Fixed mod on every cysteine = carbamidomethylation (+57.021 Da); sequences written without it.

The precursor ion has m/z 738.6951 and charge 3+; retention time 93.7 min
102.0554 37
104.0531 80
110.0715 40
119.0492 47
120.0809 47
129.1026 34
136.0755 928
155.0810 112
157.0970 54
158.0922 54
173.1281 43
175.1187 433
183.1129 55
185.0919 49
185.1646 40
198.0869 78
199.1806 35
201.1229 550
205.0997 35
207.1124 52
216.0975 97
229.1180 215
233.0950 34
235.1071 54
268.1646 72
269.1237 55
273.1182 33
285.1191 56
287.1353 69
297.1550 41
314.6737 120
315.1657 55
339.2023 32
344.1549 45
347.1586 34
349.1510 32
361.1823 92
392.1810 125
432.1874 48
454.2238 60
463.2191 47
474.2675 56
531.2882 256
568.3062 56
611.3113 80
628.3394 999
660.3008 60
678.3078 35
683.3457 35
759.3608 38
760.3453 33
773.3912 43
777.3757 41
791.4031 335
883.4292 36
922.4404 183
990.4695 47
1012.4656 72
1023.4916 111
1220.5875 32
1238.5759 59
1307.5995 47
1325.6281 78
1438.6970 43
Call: DRVSPGAAEEVLPEWASCLK (confidence 0.90)
PTMs: only the fixed ones
Matched intensity: 6%
Cleavages seen: 5 of 19
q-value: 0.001
Protein: Synaptopodin (SYNPO, A0ABI7YHV3)
Precursor neutral mass: 2213.063 Da
Labelled peaks:
102.0554 37 immonium E
104.0531 80 ?
110.0715 40 ?
119.0492 47 ?
120.0809 47 ?
129.1026 34 y1-H2O
136.0755 928 ?
155.0810 112 ?
157.0970 54 ?
158.0922 54 ?
173.1281 43 ?
175.1187 433 ?
183.1129 55 ?
185.0919 49 ?
185.1646 40 ?
198.0869 78 ?
199.1806 35 ?
201.1229 550 ?
205.0997 35 ?
207.1124 52 ?
216.0975 97 ?
229.1180 215 ?
233.0950 34 ?
235.1071 54 ?
268.1646 72 ?
269.1237 55 ?
273.1182 33 ?
285.1191 56 ?
287.1353 69 ?
297.1550 41 ?
314.6737 120 ?
315.1657 55 ?
339.2023 32 ?
344.1549 45 ?
347.1586 34 ?
349.1510 32 ?
361.1823 92 ?
392.1810 125 ?
432.1874 48 ?
454.2238 60 ?
463.2191 47 ?
474.2675 56 ?
531.2882 256 ?
568.3062 56 ?
611.3113 80 ?
628.3394 999 ?
660.3008 60 ?
678.3078 35 ?
683.3457 35 b7
759.3608 38 ?
760.3453 33 ?
773.3912 43 ?
777.3757 41 ?
791.4031 335 ?
883.4292 36 b9
922.4404 183 y17^2+
990.4695 47 y8
1012.4656 72 b10
1023.4916 111 ?
1220.5875 32 ?
1238.5759 59 ?
1307.5995 47 ?
1325.6281 78 ?
1438.6970 43 ?
Another precursor seems to contribute: DLYANTVLSGGTTMYPGIADR, 3+, precursor 739.03. Ions: 175.1187 y1 | 229.1180 b2 | 361.1823 y3 | 392.1810 b3 | 463.2191 b4 | 474.2675 y4 | 531.2882 y5 | 628.3394 y6 | 678.3078 b6 | 777.3757 b7 | 791.4031 y7 | 1023.4916 y9 | 1238.5759 y12 | 1438.6970 y14

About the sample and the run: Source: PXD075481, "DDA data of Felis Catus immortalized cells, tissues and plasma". Derived from Felis catus. Tissue homogenized in 8 M urea, reduced (TCEP), alkylated (iodoacetamide), trypsin digested, C18 cleaned; nanoLC DDA on Q Exactive HF, mostly 4 h gradients, three replicate runs per tissue. Sample conditions: material: brain tissue; health: healthy. enzyme=trypsin. Mass spectrometer Q Exactive HF, fragmentation HCD.